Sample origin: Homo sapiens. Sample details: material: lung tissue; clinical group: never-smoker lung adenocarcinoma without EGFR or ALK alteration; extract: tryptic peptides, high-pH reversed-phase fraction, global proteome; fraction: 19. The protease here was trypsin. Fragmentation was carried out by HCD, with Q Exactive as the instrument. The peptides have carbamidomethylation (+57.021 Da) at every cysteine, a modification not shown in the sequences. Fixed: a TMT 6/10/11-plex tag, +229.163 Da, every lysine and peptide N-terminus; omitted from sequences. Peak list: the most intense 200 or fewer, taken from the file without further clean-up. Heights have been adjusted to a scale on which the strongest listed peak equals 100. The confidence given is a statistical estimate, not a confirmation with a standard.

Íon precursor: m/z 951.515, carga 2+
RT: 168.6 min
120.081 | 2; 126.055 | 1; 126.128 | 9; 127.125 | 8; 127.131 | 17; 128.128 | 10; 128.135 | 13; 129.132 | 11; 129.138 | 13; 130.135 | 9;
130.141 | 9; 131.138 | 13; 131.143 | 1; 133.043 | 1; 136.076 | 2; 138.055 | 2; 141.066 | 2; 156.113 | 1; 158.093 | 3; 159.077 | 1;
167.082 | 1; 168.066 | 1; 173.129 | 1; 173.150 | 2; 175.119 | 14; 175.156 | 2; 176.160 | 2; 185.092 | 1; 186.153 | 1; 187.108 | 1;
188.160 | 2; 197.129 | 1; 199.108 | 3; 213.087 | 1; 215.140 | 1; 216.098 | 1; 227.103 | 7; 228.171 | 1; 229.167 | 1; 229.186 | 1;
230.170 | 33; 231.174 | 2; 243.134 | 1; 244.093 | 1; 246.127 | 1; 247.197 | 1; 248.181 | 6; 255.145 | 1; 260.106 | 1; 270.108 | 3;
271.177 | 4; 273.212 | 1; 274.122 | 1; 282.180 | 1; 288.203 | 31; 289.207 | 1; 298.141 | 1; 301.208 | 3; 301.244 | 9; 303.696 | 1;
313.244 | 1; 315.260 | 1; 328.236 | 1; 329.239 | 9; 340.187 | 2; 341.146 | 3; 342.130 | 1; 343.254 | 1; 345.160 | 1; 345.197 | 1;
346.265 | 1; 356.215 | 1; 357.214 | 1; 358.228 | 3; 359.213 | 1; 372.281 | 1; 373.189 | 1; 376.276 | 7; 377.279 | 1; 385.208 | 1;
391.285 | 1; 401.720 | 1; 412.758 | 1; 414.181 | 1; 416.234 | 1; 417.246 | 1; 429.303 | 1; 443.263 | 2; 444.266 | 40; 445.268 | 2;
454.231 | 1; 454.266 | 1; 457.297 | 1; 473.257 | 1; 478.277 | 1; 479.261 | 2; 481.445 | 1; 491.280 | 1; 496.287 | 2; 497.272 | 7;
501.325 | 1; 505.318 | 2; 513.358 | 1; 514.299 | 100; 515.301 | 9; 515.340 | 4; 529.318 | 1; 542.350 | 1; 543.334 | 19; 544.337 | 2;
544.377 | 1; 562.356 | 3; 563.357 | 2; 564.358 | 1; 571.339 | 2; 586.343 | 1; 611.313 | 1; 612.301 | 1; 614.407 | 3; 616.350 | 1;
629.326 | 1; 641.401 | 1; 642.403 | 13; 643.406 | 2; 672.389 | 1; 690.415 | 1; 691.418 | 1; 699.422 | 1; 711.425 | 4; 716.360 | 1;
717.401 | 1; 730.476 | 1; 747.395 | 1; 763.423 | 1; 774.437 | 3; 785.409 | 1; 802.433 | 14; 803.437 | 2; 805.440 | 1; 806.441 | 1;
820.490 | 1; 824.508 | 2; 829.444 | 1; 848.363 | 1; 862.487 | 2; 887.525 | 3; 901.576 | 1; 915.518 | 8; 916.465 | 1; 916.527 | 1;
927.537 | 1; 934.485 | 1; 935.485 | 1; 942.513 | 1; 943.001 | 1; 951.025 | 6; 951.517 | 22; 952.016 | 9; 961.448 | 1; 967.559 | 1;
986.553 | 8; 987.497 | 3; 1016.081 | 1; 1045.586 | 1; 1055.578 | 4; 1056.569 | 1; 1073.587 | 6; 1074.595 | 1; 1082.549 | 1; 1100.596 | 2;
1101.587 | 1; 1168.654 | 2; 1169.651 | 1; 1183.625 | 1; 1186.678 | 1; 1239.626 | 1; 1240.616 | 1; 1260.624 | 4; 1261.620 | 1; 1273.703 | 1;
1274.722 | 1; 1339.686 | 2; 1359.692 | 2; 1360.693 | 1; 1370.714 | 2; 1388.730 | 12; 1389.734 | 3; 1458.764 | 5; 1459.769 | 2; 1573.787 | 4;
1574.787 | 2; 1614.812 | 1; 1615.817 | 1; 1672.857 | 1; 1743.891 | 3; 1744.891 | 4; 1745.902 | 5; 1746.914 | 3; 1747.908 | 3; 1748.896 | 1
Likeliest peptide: VDVVCLASLSDPELR
Match probability: 0.99
Other candidates: none
PTMs: only the fixed ones
Formula: C79[13C]4H141N20[15N]O27S
Calculated mass: 1901.0131 Da
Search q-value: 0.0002
Protein match: Integrator complex subunit 2 (INTS2, Q9H0H0)
Precursor neutral mass: 1901.015 Da
Residues whose order the peaks leave open: none
Fragment annotation: 126.13 -> reporter ion, 127.13 -> reporter ion, 127.13 -> reporter ion, 128.13 -> reporter ion, 128.14 -> reporter ion, 129.13 -> reporter ion, 129.14 -> reporter ion, 130.14 -> reporter ion, 130.14 -> reporter ion, 131.14 -> reporter ion, 131.14 -> reporter ion, 133.04 -> imm. C(cam), 141.07 -> internal-AS-18, 158.09 -> y1-17, 159.08 -> internal-AS, 175.12 -> y1, 185.09 -> internal-DP-28, 199.11 -> internal-PE-28, 213.09 -> internal-DP, 215.14 -> internal-EL-28, 227.10 -> internal-PE, 230.17 -> intact tag, 231.17 -> intact tag M+1, 243.13 -> internal-EL, 246.13 -> internal-CL-28, 260.11 -> internal-VC, 271.18 -> y2-17, 274.12 -> internal-CL, 288.20 -> y2, 289.21 -> y2 M+1, 301.24 -> a1, 329.24 -> b1, 340.19 -> internal-PEL, 342.13 -> internal-DPE, 345.16 -> internal-CLA, 373.19 -> internal-VCL, 417.25 -> y3, 444.27 -> b2, 445.27 -> b2 M+1, 496.29 -> y4-18, 497.27 -> y4-17, 514.30 -> y4, 515.30 -> y4 M+1, 515.34 -> a3, 543.33 -> b3, 544.34 -> b3 M+1, 611.31 -> y5-18, 612.30 -> y5-17, 614.41 -> a4, 629.33 -> y5, 642.40 -> b4, 643.41 -> b4 M+1, 716.36 -> y6, 774.44 -> a5, 802.43 -> b5, 803.44 -> b5 M+1, 829.44 -> y7, 887.53 -> a6, 915.52 -> b6, 916.53 -> b6 M+1, 942.51 -> precursor-18(2+), 943.00 -> precursor-17(2+), 951.52 -> precursor(2+), 952.02 -> precursor(2+) M+1, 986.55 -> b7, 1045.59 -> a8, 1055.58 -> b8-18, 1073.59 -> b8, 1074.60 -> b8 M+1, 1100.60 -> y10, 1168.65 -> b9-18, 1169.65 -> b9-18 M+1, 1186.68 -> b9, 1260.62 -> y11, 1261.62 -> y11 M+1, 1273.70 -> b10, 1359.69 -> y12, 1360.69 -> y12 M+1, 1370.71 -> b11-18, 1388.73 -> b11, 1389.73 -> b11 M+1, 1458.76 -> y13, 1459.77 -> y13 M+1, 1573.79 -> y14, 1574.79 -> y14 M+1, 1614.81 -> b13, 1615.82 -> b13 M+1